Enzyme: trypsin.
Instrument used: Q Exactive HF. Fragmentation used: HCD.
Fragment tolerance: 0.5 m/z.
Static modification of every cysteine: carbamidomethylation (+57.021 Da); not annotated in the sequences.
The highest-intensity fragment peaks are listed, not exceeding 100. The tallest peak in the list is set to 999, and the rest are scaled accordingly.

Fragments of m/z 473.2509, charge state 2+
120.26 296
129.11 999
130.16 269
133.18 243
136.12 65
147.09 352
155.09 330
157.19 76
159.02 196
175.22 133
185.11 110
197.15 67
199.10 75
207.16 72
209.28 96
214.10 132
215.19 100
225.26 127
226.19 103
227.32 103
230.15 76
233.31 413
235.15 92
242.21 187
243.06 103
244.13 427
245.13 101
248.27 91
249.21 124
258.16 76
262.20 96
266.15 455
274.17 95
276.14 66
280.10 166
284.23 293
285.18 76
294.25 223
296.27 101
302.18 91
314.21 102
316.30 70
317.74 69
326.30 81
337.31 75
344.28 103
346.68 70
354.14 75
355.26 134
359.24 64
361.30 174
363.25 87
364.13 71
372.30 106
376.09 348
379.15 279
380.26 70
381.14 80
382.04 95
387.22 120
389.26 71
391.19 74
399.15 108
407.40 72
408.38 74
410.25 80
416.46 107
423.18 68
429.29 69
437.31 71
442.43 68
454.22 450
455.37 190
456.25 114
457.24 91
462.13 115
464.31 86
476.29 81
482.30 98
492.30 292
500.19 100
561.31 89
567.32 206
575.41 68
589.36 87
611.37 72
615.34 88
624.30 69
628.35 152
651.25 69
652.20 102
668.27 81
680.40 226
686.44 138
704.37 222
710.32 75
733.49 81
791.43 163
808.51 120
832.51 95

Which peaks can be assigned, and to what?
147.09	y(1) +K
294.25	y(2) +F
454.22	y(3) +C
567.32	y(4) +L
680.40	y(5) +L
808.51	y(6) +Q
266.15	b(2) +HQ
379.15	b(3) +L
492.30	b(4) +L
129.11	y(1)-H2O
276.14	y(2)-H2O
791.43	y(6)-NH3
249.21	b(2)-NH3
361.30	b(3)-H2O
624.30	a(5)
380.26	b(3) isotope
455.37	y(3) isotope

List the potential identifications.
HQLLCFK 0.99

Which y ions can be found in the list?
y1, y2, y3, y4, y5 and y6.

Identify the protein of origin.
Oxidative stress-induced growth inhibitor 1 (OSGIN1, Q9UJX0), residues 364 to 370.

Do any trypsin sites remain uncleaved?
No site was missed.

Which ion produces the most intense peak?
m/z 129.11 is labelled y(1)-H2O, which refers to the last residue (K), charge 1+ after loss of water.